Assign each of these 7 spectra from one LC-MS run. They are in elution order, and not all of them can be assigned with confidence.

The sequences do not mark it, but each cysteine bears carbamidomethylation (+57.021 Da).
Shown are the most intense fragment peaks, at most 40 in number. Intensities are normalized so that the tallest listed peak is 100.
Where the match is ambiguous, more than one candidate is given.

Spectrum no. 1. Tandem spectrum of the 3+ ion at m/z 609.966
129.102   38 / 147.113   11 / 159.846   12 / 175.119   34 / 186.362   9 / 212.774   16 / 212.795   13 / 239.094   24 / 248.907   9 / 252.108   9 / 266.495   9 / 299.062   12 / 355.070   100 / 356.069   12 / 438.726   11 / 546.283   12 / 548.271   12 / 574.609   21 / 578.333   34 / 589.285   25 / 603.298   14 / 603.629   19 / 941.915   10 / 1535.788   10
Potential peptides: unknown

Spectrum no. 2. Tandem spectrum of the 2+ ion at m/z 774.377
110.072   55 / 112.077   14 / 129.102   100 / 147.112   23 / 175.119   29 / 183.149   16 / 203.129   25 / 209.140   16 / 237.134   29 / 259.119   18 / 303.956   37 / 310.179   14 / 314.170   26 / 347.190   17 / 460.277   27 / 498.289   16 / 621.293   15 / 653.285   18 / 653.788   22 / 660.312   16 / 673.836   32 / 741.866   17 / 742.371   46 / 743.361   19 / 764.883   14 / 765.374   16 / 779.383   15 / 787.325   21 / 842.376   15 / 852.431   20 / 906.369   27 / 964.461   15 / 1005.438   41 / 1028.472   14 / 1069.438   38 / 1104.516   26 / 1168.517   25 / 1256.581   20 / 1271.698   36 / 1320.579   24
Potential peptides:
#1 KVYELQSENM[Oxidation]YK (prob. 90%)
Marked peaks:
129.102: y1-H2O
147.112: y1
310.179: y2
742.371: p-CH4SO²⁺
765.374: p-H2O²⁺
787.325: y6
1028.472: y8
1256.581: y10-CH4SO
1320.579: y10

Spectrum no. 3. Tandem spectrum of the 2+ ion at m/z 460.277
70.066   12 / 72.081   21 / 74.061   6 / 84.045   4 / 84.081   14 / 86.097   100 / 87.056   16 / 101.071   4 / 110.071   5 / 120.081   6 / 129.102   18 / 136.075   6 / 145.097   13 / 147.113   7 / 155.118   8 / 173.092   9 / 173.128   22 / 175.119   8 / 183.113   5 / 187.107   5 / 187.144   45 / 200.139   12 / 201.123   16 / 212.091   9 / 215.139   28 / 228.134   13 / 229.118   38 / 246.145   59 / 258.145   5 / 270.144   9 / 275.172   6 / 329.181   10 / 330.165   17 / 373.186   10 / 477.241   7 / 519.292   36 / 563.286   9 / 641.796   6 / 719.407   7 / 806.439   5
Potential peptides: no confident match

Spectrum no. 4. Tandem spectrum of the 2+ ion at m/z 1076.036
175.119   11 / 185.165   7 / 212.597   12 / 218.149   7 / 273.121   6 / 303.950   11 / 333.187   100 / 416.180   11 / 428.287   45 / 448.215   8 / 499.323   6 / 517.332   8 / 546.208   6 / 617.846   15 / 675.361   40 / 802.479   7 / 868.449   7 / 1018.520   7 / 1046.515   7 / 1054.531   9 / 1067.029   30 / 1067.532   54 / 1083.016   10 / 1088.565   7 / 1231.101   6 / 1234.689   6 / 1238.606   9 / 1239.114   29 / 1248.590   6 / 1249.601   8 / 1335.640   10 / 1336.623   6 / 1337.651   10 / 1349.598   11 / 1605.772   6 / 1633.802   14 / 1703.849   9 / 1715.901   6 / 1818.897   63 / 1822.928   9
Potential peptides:
#1 GTQEITGDDRFELIKDGTR (prob. 90%)
Marked peaks:
175.119: y1
333.187: y3
416.180: b4
448.215: y4
617.846: y10²⁺
675.361: y11²⁺
802.479: y7
868.449: y15²⁺
1067.029: p-H2O²⁺
1067.532: p-NH3²⁺
1234.689: y10
1349.598: b12
1605.772: y14-NH3
1703.849: b15
1818.897: b16

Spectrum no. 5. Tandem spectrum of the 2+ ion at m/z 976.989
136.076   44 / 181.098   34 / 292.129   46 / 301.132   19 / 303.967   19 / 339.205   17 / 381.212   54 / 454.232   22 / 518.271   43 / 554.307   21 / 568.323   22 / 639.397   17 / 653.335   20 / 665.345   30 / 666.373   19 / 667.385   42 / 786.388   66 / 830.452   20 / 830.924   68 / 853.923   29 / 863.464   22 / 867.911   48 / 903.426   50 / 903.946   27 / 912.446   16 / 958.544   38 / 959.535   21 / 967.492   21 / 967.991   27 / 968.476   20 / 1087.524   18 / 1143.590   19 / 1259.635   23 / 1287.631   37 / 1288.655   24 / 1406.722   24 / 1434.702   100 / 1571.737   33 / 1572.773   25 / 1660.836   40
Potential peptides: unassigned

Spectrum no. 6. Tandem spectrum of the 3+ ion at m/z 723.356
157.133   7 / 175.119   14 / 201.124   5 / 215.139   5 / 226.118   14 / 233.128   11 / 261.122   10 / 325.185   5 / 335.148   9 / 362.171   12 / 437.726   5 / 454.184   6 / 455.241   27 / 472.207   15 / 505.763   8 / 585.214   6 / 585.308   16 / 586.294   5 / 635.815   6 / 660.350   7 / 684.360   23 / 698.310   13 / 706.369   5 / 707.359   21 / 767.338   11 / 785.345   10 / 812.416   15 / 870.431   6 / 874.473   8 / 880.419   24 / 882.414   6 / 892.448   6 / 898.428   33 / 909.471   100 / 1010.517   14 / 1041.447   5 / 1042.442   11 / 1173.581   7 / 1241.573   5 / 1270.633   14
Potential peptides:
#1 MQGHMISLPYTPQVLHCR (prob. 99%)
Marked peaks:
175.119: y1
201.124: internal-IS
226.118: internal-PQ
233.128: internal-PY-CO
261.122: internal-PY
325.185: internal-PQV
335.148: y2
362.171: internal-PYT
454.184: b4
455.241: y7²⁺
472.207: y3
505.763: y8²⁺
635.815: y10²⁺
684.360: y5
698.310: b6
767.338: b7-H2O
785.345: b7
812.416: y6
870.431: a8
880.419: b8-H2O
892.448: y7-NH3
898.428: b8
909.471: y7
1010.517: y8
1173.581: y9
1241.573: b11-H2O
1270.633: y10

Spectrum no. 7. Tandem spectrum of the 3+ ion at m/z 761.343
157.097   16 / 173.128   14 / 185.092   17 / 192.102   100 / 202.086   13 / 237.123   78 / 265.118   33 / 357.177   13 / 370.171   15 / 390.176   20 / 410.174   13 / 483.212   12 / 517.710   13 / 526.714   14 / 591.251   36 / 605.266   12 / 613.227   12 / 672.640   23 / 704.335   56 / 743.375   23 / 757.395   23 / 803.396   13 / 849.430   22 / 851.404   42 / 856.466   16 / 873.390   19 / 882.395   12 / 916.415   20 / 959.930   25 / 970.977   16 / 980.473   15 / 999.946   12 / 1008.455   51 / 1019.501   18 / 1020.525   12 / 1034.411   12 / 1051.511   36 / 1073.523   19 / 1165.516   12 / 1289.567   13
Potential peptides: unknown

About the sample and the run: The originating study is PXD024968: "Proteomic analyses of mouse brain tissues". Derived from Mus musculus. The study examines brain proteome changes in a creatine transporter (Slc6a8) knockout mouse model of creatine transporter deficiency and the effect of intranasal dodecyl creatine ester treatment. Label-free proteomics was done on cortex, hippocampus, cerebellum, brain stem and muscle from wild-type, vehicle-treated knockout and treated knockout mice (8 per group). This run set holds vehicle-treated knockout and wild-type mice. The digestion used trypsin. The instrument in this experiment was Q Exactive HF; ions were fragmented by HCD.